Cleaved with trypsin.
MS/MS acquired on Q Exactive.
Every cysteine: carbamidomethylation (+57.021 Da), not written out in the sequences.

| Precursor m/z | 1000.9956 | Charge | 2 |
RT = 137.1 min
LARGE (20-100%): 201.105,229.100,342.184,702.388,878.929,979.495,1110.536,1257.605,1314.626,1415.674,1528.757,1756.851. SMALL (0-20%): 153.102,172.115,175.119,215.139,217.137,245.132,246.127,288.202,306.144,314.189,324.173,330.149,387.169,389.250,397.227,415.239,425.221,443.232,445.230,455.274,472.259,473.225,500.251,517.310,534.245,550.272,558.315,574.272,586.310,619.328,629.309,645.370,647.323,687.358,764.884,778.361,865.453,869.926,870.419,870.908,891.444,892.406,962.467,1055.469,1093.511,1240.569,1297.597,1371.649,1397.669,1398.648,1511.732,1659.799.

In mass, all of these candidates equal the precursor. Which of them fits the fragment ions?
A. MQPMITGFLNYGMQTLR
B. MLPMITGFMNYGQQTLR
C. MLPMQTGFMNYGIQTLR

Choice B (MLPMITGFMNYGQQTLR).

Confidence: 99%
Interpreted peaks: y1 (175.119) | y2 (288.202) | y3 (389.250) | y4 (517.310) | y5 (645.370) | y6 (702.388) | y7 (865.453) | y8 (979.495) | y9 (1110.536) | y10 (1257.605) | y10(2+) (629.309) | y11 (1314.626) | y12 (1415.674) | y13 (1528.757) | y13(2+) (764.884) | y14 (1659.799) | y15 (1756.851) | y15(2+) (878.929) | b2 (245.132) | b3 (342.184) | b4 (473.225) | b5 (586.310) | b6 (687.358) | b8 (891.444) | y8-NH3 (962.467) | y9-NH3 (1093.511) | y10-NH3 (1240.569) | y11-NH3 (1297.597) | y12-H2O (1397.669) | y12-NH3 (1398.648) | y13-NH3 (1511.732) | y15-H2O(2+) (869.926) | y15-NH3(2+) (870.419) | b3-H2O (324.173) | a2 (217.137) | a3 (314.189) | a4 (445.230) | a5 (558.315) | internal-PM-CO (201.105) | internal-IT (215.139) | internal-PM (229.100) | internal-TGF (306.144) | internal-PMIT (443.232) | internal-PMITG (500.251) | internal-PMITGF (647.323)